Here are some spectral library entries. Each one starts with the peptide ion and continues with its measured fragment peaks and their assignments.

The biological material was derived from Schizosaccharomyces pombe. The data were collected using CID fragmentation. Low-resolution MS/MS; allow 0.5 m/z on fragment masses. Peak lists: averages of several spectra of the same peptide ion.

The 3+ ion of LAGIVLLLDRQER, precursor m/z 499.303
m/z 730.40 I 1
m/z 697.70 I 2
m/z 696.90 I 3
m/z 694.90 I 2
m/z 693.10 I 13
m/z 692.30 I 11 (y12^2)
m/z 682.50 I 1
m/z 657.50 I 49
m/z 656.70 I 100 (y11^2)
m/z 648.80 I 2
m/z 647.60 I 2
m/z 634.10 I 2
m/z 628.20 I 4
m/z 625.40 I 2
m/z 623.70 I 2
m/z 605.60 I 2
m/z 597.50 I 1
m/z 588.40 I 2
m/z 572.40 I 1
m/z 571.50 I 31 (y9^2)
m/z 570.40 I 2
m/z 556.50 I 1
m/z 521.90 I 7 (y8^2)
m/z 493.50 I 1
m/z 489.80 I 6
m/z 487.80 I 3
m/z 483.70 I 2
m/z 482.30 I 3
m/z 481.20 I 11
m/z 477.00 I 2
m/z 472.90 I 2
m/z 468.90 I 1
m/z 465.40 I 3 (y7^2)
m/z 464.60 I 1
m/z 463.50 I 2
m/z 456.30 I 1
m/z 455.20 I 2
m/z 454.30 I 2 (b5)
m/z 451.50 I 1
m/z 440.00 I 1
m/z 434.60 I 1
m/z 433.50 I 1
m/z 432.70 I 1
m/z 427.50 I 2
m/z 426.60 I 2
m/z 425.30 I 1
m/z 422.10 I 1
m/z 416.40 I 1
m/z 407.80 I 2
m/z 386.40 I 1
m/z 374.40 I 1
m/z 369.40 I 1
m/z 367.20 I 2
m/z 355.20 I 3 (b4)
m/z 353.30 I 3
m/z 327.10 I 4
m/z 313.40 I 1
m/z 311.10 I 2
m/z 301.40 I 2
m/z 297.20 I 4
m/z 285.20 I 2
m/z 242.20 I 2 (b3)
m/z 185.20 I 4 (b2)
m/z 157.10 I 3
Reliability: high

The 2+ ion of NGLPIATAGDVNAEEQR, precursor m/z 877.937
m/z 1580.80 I 4 (b16)
m/z 1471.70 I 18 (y14 isotope)
m/z 1470.60 I 42 (y14)
m/z 1452.60 I 6
m/z 1436.70 I 2
m/z 1373.80 I 2
m/z 1323.50 I 5 (b14)
m/z 1261.50 I 6 (y12 isotope)
m/z 1260.50 I 19 (y12)
m/z 1244.00 I 2
m/z 1194.50 I 4 (b13)
m/z 1190.50 I 8 (y11 isotope)
m/z 1189.40 I 27 (y11)
m/z 1177.60 I 3 (b13-17)
m/z 1123.60 I 4 (b12)
m/z 1089.60 I 8 (y10 isotope)
m/z 1088.40 I 19 (y10)
m/z 1018.50 I 14 (y9 isotope)
m/z 1017.50 I 44 (y9)
m/z 1009.60 I 5 (b11)
m/z 992.60 I 3
m/z 991.60 I 4 (b11-18)
m/z 961.30 I 3 (y8 isotope)
m/z 960.40 I 9 (y8)
m/z 942.70 I 1
m/z 910.40 I 5 (b10)
m/z 893.60 I 1
m/z 867.60 I 2
m/z 861.00 I 7
m/z 860.40 I 30
m/z 846.40 I 5 (y7 isotope)
m/z 845.40 I 10 (y7)
m/z 842.90 I 5
m/z 839.80 I 4
m/z 834.60 I 2
m/z 827.60 I 2
m/z 819.50 I 4
m/z 811.40 I 5
m/z 792.40 I 9 (y15^2)
m/z 778.40 I 3 (b9-17)
m/z 760.50 I 3
m/z 748.70 I 2
m/z 747.30 I 4 (y6 isotope)
m/z 746.40 I 25 (y6)
m/z 738.20 I 5
m/z 735.90 I 100 (y14^2)
m/z 728.10 I 9
m/z 727.00 I 17 (y14-18^2)
m/z 722.70 I 3
m/z 721.40 I 9
m/z 720.50 I 11 (b8-18)
m/z 694.30 I 2
m/z 649.50 I 5 (b7-18)
m/z 632.30 I 9 (y5)
m/z 626.40 I 2
m/z 567.20 I 4
m/z 561.50 I 9 (y4)
m/z 495.20 I 5 (b5)
m/z 454.40 I 3
m/z 433.20 I 6
m/z 432.30 I 7 (y3)
m/z 379.40 I 2
m/z 303.20 I 5 (y2)
m/z 285.30 I 5
Reliability: high

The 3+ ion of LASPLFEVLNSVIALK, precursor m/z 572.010
m/z 858.40 I 10
m/z 857.50 I 50 (y8 or b8)
m/z 840.50 I 7
m/z 839.40 I 16
m/z 784.50 I 62 (b15^2)
m/z 775.60 I 19 (b15-18^2)
m/z 765.70 I 41 (y14^2)
m/z 759.20 I 9 (b7 isotope)
m/z 758.30 I 21 (b7)
m/z 756.40 I 21
m/z 745.30 I 17 (y7 isotope)
m/z 744.30 I 60 (y7)
m/z 740.30 I 8 (b7-18)
m/z 727.60 I 70
m/z 726.50 I 11 (y7-18)
m/z 722.40 I 10 (y13^2)
m/z 719.20 I 14
m/z 692.90 I 11
m/z 692.20 I 33 (b13^2)
m/z 683.70 I 8
m/z 675.60 I 7
m/z 635.60 I 16
m/z 630.40 I 26 (y6)
m/z 629.20 I 17 (b6)
m/z 627.30 I 16
m/z 621.80 I 7
m/z 562.90 I 8
m/z 560.20 I 100
m/z 554.20 I 41
m/z 553.20 I 72
m/z 551.30 I 17
m/z 543.60 I 35 (y10^2 or y5)
m/z 536.40 I 12
m/z 535.00 I 17
m/z 529.10 I 7
m/z 526.30 I 8 (y5-17)
m/z 525.00 I 8
m/z 515.40 I 6
m/z 512.30 I 7
m/z 511.40 I 9
m/z 509.50 I 6
m/z 504.80 I 8
m/z 498.90 I 20
m/z 492.00 I 7
m/z 485.70 I 28 (b9^2)
m/z 482.30 I 10 (b5)
m/z 478.00 I 24
m/z 477.00 I 57 (b9-18^2)
m/z 444.40 I 25 (y4)
m/z 429.30 I 26 (y8^2 or b8^2)
m/z 420.40 I 9 (b8-18^2 or y8-18^2)
m/z 397.10 I 8
m/z 386.30 I 8
m/z 384.20 I 6
m/z 383.20 I 12
m/z 371.20 I 8
m/z 341.10 I 11
m/z 337.10 I 7
m/z 332.30 I 7
m/z 331.20 I 26 (y3)
m/z 327.10 I 9
m/z 315.10 I 7
m/z 311.20 I 6
m/z 293.00 I 11
Reliability: high

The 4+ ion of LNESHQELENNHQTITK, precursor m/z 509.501
m/z 872.00 I 2
m/z 840.00 I 4
m/z 816.50 I 4
m/z 727.70 I 5
m/z 720.40 I 4
m/z 719.50 I 4
m/z 673.40 I 2
m/z 664.00 I 3
m/z 645.30 I 5
m/z 642.20 I 7
m/z 641.50 I 100 (y16^3)
m/z 639.70 I 5
m/z 636.60 I 7
m/z 636.00 I 39
m/z 630.60 I 5
m/z 630.00 I 20
m/z 624.80 I 2
m/z 624.00 I 6
m/z 618.70 I 3
m/z 604.40 I 3
m/z 603.50 I 57 (y15^3)
m/z 599.60 I 9
m/z 598.50 I 16
m/z 597.50 I 53 (b10^2 or y15-18^3)
m/z 591.90 I 4
m/z 590.50 I 3
m/z 587.10 I 4
m/z 585.80 I 2
m/z 560.60 I 30 (y14^3)
m/z 554.30 I 4
m/z 543.10 I 7
m/z 540.30 I 2
m/z 533.80 I 3
m/z 532.70 I 2
m/z 531.30 I 8
m/z 525.50 I 2
m/z 498.50 I 7
m/z 496.70 I 11
m/z 493.80 I 14
m/z 492.30 I 14
m/z 485.00 I 3
m/z 482.90 I 8 (b12^3)
m/z 482.20 I 3
m/z 480.20 I 5
m/z 479.50 I 8
m/z 478.60 I 6
m/z 476.70 I 2
m/z 475.00 I 2
m/z 473.30 I 3
m/z 471.10 I 3
m/z 467.60 I 2
m/z 463.80 I 3
m/z 461.70 I 3
m/z 454.00 I 3
m/z 451.70 I 2
m/z 429.80 I 2
m/z 424.00 I 2
m/z 422.00 I 2
m/z 421.30 I 5
m/z 411.10 I 2
m/z 400.60 I 3
m/z 364.50 I 2
m/z 228.20 I 3 (b2)
m/z 211.30 I 2
Reliability: high

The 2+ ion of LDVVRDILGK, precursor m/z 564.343
m/z 1014.70 I 6 (y9)
m/z 1000.70 I 7
m/z 999.70 I 11
m/z 982.60 I 14 (b9 isotope)
m/z 981.60 I 29 (b9)
m/z 925.60 I 30 (b8 isotope)
m/z 924.60 I 65 (b8)
m/z 900.70 I 6 (y8 isotope)
m/z 899.70 I 12 (y8)
m/z 897.60 I 5
m/z 896.70 I 10
m/z 882.60 I 4 (y8-17)
m/z 812.60 I 14 (b7 isotope)
m/z 811.60 I 36 (b7)
m/z 801.60 I 5 (y7 isotope)
m/z 800.60 I 18 (y7)
m/z 784.70 I 3
m/z 783.60 I 8
m/z 771.60 I 7
m/z 755.40 I 3
m/z 754.50 I 4
m/z 753.50 I 10
m/z 752.70 I 4
m/z 737.90 I 3
m/z 702.60 I 5 (y6 isotope)
m/z 701.50 I 11 (y6)
m/z 699.40 I 15 (b6 isotope)
m/z 698.50 I 50 (b6)
m/z 697.40 I 5
m/z 696.50 I 14
m/z 684.60 I 4
m/z 683.70 I 4
m/z 673.40 I 8
m/z 668.60 I 3
m/z 666.30 I 6
m/z 665.00 I 6
m/z 663.30 I 4
m/z 657.60 I 4
m/z 654.60 I 3
m/z 626.40 I 3
m/z 625.30 I 3
m/z 602.40 I 5
m/z 601.40 I 4
m/z 583.40 I 9 (b5)
m/z 533.10 I 4
m/z 527.90 I 4
m/z 527.40 I 3 (y5-18)
m/z 524.90 I 4
m/z 519.40 I 4
m/z 508.90 I 4
m/z 507.70 I 18
m/z 470.40 I 11
m/z 450.50 I 100 (y8^2)
m/z 441.50 I 3
m/z 434.90 I 3
m/z 431.50 I 5 (y4 isotope)
m/z 430.40 I 25 (y4)
m/z 401.00 I 3
m/z 392.50 I 5
m/z 328.30 I 4 (b3)
m/z 317.30 I 12 (y3)
m/z 229.20 I 3 (b2)
m/z 204.10 I 17 (y2)
m/z 186.30 I 4
Reliability: high

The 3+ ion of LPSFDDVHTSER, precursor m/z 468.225
m/z 689.30 I 11
m/z 688.30 I 41
m/z 687.40 I 18
m/z 676.50 I 13 (b6 isotope)
m/z 675.40 I 34 (b6)
m/z 645.30 I 38 (y11^2)
m/z 636.40 I 19
m/z 629.50 I 13 (y5)
m/z 624.10 I 9
m/z 621.80 I 10
m/z 620.90 I 12
m/z 598.10 I 11
m/z 597.10 I 74 (y10^2)
m/z 590.40 I 10
m/z 588.00 I 45
m/z 586.80 I 18
m/z 580.20 I 12
m/z 579.20 I 9
m/z 571.10 I 10
m/z 564.40 I 12
m/z 562.50 I 11
m/z 553.80 I 20
m/z 549.30 I 16
m/z 544.00 I 11
m/z 533.40 I 10
m/z 532.40 I 25
m/z 531.10 I 31
m/z 529.60 I 9
m/z 504.70 I 9
m/z 492.20 I 17 (y4)
m/z 462.20 I 22
m/z 460.50 I 14
m/z 459.50 I 62
m/z 458.80 I 78
m/z 458.20 I 26
m/z 457.50 I 22
m/z 456.20 I 48 (b8^2)
m/z 453.80 I 22
m/z 452.90 I 20
m/z 451.00 I 13
m/z 450.20 I 29
m/z 449.50 I 25
m/z 448.00 I 28
m/z 447.20 I 31
m/z 445.70 I 12
m/z 438.50 I 16
m/z 437.60 I 13
m/z 433.40 I 12
m/z 432.40 I 22
m/z 430.70 I 100 (y11^3)
m/z 424.60 I 42
m/z 422.40 I 9 (y7^2)
m/z 413.50 I 10
m/z 404.10 I 12
m/z 403.40 I 12
m/z 387.60 I 9
m/z 378.20 I 15
m/z 376.30 I 10
m/z 365.90 I 16
m/z 365.00 I 76 (y6^2)
m/z 355.90 I 53
m/z 352.10 I 11
m/z 247.20 I 10
m/z 211.20 I 13 (b2)
Reliability: high